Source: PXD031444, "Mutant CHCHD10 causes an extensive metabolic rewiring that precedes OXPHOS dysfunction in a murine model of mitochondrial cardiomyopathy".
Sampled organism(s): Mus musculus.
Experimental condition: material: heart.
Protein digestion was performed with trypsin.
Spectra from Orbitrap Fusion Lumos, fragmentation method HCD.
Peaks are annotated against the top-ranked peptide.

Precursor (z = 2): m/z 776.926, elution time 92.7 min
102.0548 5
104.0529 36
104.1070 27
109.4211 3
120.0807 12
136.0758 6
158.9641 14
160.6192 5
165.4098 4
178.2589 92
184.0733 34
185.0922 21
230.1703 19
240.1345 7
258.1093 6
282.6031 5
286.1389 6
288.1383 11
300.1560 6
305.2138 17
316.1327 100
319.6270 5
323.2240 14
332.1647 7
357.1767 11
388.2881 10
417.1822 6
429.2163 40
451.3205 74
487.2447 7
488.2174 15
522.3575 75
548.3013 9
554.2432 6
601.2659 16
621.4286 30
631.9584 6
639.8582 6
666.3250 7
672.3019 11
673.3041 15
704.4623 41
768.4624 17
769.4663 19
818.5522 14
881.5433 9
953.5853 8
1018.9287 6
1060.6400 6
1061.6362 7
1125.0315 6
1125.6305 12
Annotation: 451.3205 y1 | 522.3575 y2 | 621.4286 y3 | 768.4624 y4 | 881.5433 y5 | 185.0922 b2 | 316.1327 b3 | 429.2163 b4 | 601.2659 b6 | 672.3019 b7 | 704.4623 y4-CH4SO | 1060.6400 y8-CH4SO | 288.1383 a3 | 286.1389 int. LGD | 300.1560 int. DAI | 332.1647 int. AIM(ox) | 357.1767 int. LGDA | 417.1822 int. MLGD | 104.0529 imm. M | 305.2138 whole tag | 1061.6362 y8-CH4SO iso1
Peptide candidates:
* (ac)-AAMLGDAIM(ox)VAK(tmtpro) - secure, 99%
PTMs: acetylation on the N-terminus, oxidation on M9 and a TMTpro tag on K12 | Theoretical neutral mass: 1551.8325 Da | Bond coverage: 9 of 11 | Source protein: Atypical kinase COQ8A, mitochondrial (Coq8a, Q60936) | Species: Mus musculus | Residues whose order the peaks leave open: A1-A2, G5-D6